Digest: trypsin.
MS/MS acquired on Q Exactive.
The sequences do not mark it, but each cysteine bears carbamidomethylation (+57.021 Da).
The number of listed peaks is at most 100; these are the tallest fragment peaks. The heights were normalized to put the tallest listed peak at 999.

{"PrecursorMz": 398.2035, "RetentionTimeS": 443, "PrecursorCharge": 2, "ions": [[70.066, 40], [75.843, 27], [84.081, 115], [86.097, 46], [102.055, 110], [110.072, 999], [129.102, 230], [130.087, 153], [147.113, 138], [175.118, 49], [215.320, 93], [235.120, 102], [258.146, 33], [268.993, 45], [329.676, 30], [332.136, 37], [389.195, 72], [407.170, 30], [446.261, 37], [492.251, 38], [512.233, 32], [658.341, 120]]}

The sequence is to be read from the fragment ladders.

Precursor m/z 398.2035 at 2+ works out to 794.392 Da neutral mass.

y ions read from the C-terminal end; the starting point is water plus a proton (19.018):
y1 147.113: +128.095 = K
y? 446.261: +299.148 = a gap consistent with L/I + W
y? 658.341: +212.080 = a gap consistent with D + P
Gap from the last y ion to MH+: 137.06 = H

b series, N-terminal end first, starting from the mass of a proton (1.007):
b2 235.120: +234.113 = a gap consistent with A + Y, or F + S, or H + P
b4 407.170: +172.050 = a gap consistent with D + G
Delta mass, final b ion to full peptide (MH+ minus water): 370.22 = a gap (residues unknown)

Across the two ladders, b 235.120 to the complement of y 658.341: 97.05 = P
Across the two ladders, b 235.120 to the complement of y 446.261: 115.03 = D
Across the two ladders, b 407.170 to the complement of y 446.261: 57.02 = G
Across the two ladders, b 407.170 to the complement of y 147.113: 242.12 = a gap consistent with E + L/I, or K + N

The steps fix HPDG<gap 242.12>K, where a mass stands for residues that they leave open.

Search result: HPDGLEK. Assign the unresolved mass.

- LE: calculated 242.127, observed 242.12
Its calculated mass is 794.392 Da, and the precursor gives 794.392.

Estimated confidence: almost certain
What each peak is: imm. H 110.072; y(1)-H2O 129.102; y(1)-NH3 130.087; y(1) 147.113; y(6) 658.341; imm. K-NH3 84.081; imm. E 102.055; b(2) 235.120; p-H2O++ 389.195; imm. L/I 86.097; imm. P 70.066; b(3)-H2O 332.136; y(4) 446.261; y(2)-H2O 258.146; int(PDGLE) 512.233; y(6)++ 329.676; b(4) 407.170